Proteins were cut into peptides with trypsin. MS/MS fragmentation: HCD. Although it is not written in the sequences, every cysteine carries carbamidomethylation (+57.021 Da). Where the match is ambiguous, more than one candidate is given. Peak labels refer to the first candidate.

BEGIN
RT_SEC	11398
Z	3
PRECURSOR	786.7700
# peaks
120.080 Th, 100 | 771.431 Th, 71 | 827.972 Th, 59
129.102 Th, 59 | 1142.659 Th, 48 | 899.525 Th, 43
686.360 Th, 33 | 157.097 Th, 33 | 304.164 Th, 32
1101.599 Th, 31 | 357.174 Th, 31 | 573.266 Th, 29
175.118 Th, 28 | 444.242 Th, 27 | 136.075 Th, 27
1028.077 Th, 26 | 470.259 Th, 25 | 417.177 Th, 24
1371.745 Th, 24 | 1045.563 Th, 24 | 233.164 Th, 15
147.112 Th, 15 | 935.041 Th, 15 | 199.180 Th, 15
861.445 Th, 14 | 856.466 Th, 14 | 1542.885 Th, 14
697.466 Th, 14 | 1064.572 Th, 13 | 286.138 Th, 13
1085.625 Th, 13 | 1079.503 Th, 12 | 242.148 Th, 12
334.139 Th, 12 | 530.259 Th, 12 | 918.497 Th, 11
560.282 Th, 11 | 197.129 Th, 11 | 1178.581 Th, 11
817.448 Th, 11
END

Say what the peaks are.
y1 +K: 147.112
y6: 697.466
y8 +SD: 899.525
y10 +SV: 1085.625
y11 +G: 1142.659
y13 +TQ: 1371.745
y15^2 +GL: 771.431
y16^2 +L: 827.972
y18^2 +TI: 935.041
y20^2 +GE: 1028.077
y21^2 +F: 1101.599
b1 +[+43.0058]-L: 157.097
b2 +F: 304.164
b7: 817.448
b5-H2O: 573.266
b6-H2O: 686.360
b8-H2O: 856.466
a1: 129.102
internal FGE: 334.139
imm. F: 120.080

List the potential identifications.
#1 [+43.0058]-LFGETILGLTQGSVSDLLARPK: confident, 99%